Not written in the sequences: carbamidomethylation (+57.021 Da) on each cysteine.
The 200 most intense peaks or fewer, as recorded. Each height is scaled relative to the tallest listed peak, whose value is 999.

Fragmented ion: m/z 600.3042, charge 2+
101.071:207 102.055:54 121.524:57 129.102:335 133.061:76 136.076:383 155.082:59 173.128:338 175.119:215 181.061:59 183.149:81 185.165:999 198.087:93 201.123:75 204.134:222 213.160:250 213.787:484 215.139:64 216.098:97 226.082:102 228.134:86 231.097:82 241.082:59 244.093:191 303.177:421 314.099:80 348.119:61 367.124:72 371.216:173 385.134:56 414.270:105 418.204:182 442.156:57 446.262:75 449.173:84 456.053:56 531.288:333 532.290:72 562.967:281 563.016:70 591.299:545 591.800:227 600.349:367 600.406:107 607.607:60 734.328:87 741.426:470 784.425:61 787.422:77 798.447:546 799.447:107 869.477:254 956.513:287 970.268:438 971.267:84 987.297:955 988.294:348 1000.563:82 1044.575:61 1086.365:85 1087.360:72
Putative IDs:
1. QDSAGPILDGAR (99%)
Modifications: none
Precursor mass error: -0.3 ppm
Bond coverage: 8 of 11
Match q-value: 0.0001
Measured neutral mass: 1198.594 Da
Stretches of unproven order: Q1-D2, P6-I7, G10-A11
Matched peaks:
  175.119 y1
  303.177 y3
  418.204 y4
  531.288 y5
  741.426 y7
  371.216 y7(2+)
  798.447 y8
  869.477 y9
  956.513 y10
  244.093 b2
  226.082 b2-18
  314.099 b3-17
  385.134 b4-17
  442.156 b5-17
  101.071 a1
  216.098 a2
  591.299 precursor-18(2+)
  532.290 y5 iso1
  591.800 precursor-18(2+) iso1
  799.447 y8 iso1

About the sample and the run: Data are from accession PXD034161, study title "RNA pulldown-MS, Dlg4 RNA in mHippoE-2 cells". Organism(s): Mus musculus. Recorded for this sample: strain: mHippoE-2; material: hippocampal cell line lysate; extract: RNA pulldown, streptavidin-agarose, biotin elution. The digesting enzyme was trypsin. Mass spectrometer used: Q Exactive HF.